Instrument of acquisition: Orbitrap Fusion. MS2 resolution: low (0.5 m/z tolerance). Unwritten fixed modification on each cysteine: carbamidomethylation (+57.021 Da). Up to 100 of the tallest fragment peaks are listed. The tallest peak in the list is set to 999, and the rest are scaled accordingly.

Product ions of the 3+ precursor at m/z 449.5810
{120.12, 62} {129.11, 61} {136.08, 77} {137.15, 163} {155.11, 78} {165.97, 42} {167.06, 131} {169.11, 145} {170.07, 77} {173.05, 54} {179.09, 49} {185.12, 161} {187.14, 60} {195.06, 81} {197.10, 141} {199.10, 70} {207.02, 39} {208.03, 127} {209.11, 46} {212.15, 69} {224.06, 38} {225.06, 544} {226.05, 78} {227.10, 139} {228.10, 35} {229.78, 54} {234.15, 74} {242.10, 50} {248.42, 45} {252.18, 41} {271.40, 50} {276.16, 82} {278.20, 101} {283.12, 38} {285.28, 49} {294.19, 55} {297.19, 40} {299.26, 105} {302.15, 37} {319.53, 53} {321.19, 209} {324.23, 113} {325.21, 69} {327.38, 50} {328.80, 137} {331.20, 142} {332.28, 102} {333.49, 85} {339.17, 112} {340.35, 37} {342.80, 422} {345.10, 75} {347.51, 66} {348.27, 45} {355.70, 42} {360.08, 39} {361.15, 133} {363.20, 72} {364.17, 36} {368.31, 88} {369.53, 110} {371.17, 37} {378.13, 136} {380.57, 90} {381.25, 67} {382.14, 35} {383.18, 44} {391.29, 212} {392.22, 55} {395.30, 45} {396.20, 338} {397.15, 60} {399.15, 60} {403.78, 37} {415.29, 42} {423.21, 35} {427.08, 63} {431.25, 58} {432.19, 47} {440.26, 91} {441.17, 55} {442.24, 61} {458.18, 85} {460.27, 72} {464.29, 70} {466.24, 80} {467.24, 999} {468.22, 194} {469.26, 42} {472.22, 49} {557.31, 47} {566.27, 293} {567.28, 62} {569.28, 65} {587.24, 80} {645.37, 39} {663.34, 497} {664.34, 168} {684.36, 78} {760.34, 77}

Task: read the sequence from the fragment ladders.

Precursor record: m/z 449.5810 | charge 3+ | neutral mass 1345.721 Da.

From the C-terminus, the y series, with water plus one proton (19.018) as its origin:
y? 185.12: +166.10 = a stretch of undetermined residues
y? 242.10: +56.98 = G
y? 339.17: +97.07 = P
y? 396.20: +57.03 = G
y? 467.24: +71.04 = A
y? 566.27: +99.03 = V
y? 663.34: +97.07 = P
y? 760.34: +97.00 = P
Subtract the last y ion from the whole peptide (MH+): 586.39 = a stretch of undetermined residues

b series (read from the N-terminus; start 1.007, a proton):
b2 225.06: +224.05 = a gap that may be H + S (this step gives no order)
b? 361.15: +136.09 = a stretch of undetermined residues
b? 458.18: +97.03 = P
b? 587.24: +129.06 = E
b? 684.36: +97.12 = P

Putting the steps together: <gap 224.05><gap 136.09>PEPPVAGPG<gap 166.10>. This is not a full sequence.

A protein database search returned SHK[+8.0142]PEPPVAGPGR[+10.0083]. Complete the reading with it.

SH weighs 224.091, for the gap of 224.05.
K[+8.0142] weighs 136.109, for the gap of 136.09.
R[+10.0083] weighs 166.109, for the gap of 166.10.
Peptide mass: 1345.722 Da (calculated).

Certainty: near certain, 99%
Fragment assignments:
- 185.12: y1
- 242.10: y2
- 339.17: y3
- 396.20: y4
- 467.24: y5
- 566.27: y6
- 663.34: y7
- 760.34: y8
- 380.57: y8++
- 225.06: b2
- 361.15: b3
- 458.18: b4
- 587.24: b5
- 684.36: b6
- 342.80: b6++
- 391.29: b7++
- 167.06: y1-H2O
- 321.19: y3-H2O
- 378.13: y4-H2O
- 207.02: b2-H2O
- 440.26: b4-H2O
- 569.28: b5-H2O
- 197.10: a2
- 397.15: y4 13C
- 468.22: y5 13C
- 567.28: y6 13C
- 664.34: y7 13C